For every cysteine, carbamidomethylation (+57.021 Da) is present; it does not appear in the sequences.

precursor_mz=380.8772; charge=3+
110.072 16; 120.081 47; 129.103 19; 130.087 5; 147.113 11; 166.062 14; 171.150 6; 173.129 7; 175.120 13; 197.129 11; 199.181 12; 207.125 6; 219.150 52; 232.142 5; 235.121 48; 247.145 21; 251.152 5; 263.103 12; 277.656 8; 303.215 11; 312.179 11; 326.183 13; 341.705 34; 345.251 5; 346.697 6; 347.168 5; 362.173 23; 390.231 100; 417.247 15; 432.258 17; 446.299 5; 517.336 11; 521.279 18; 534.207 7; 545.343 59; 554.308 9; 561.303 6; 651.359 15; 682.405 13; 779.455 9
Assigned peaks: y1 +K 147.113 | y2 +R 303.215 | y3 +E 432.258 | y4 +L 545.343 | y5 +H 682.405 | y5^2 341.705 | y6 +P 779.455 | y6^2 390.231 | y8^2 +FD 521.279 | b2 +VF 247.145 | b3 +D 362.173 | y1-H2O 129.103 | y1-NH3 130.087 | a2 219.150 | PH-CO internal 207.125 | PH internal 235.121 | HL internal 251.152 | FD internal 263.103 | immonium H 110.072 | immonium F 120.081
Best match: VFDPHLERK
Confidence in the match: 0.99
Modifications: none
Chemical formula: C52H81N15O14
Calculated mass: 1139.6087 Da
Matched intensity: 74%
Bonds covered: 8 of 8
Precursor neutral mass: 1139.610 Da

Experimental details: Sample origin: Homo sapiens. The proteins were cleaved with trypsin. Tandem mass spectra were obtained by HCD.